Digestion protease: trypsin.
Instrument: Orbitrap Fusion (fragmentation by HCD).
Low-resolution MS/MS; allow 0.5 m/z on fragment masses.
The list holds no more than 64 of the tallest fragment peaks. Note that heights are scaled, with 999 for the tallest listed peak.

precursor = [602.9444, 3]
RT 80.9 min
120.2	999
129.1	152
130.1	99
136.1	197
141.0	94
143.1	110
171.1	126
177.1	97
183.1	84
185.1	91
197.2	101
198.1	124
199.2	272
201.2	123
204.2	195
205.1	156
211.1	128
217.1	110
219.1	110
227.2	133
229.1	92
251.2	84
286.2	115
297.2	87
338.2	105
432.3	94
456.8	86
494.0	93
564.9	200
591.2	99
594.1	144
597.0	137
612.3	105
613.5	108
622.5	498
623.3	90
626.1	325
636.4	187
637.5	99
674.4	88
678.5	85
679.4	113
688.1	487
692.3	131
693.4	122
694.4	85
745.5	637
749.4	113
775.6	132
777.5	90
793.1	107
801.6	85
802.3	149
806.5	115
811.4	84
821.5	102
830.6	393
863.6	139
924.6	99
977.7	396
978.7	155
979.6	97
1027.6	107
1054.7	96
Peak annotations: 204.2 is y2 +GK | 432.3 is y4 +EV | 674.4 is y6 +LE | 775.6 is y7 +T | 456.8 is y8++ +H | 1027.6 is y9 +D | 564.9 is y10++ +T | 622.5 is y11++ +N[Deamidated] | 688.1 is y12++ +M | 745.5 is y13++ +D | 830.6 is y15++ +GI | 129.1 is y1-H2O | 286.2 is y3-NH3 | 177.1 is a2 | 802.3 is y14++ or b14++ | 120.2 is Imm-F
Peptide candidates:
1. FGIDMN[Deamidated]TDHTLEEVGK [almost certain]
Modified residues: deamidation on N6
Elemental formula: C77H119N19O29S
Calculated mass: 1805.8142 Da
Matched intensity: 42%
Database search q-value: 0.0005
Stretches of unproven order: G2-I3, L11-E12, E13-V14, G15-K16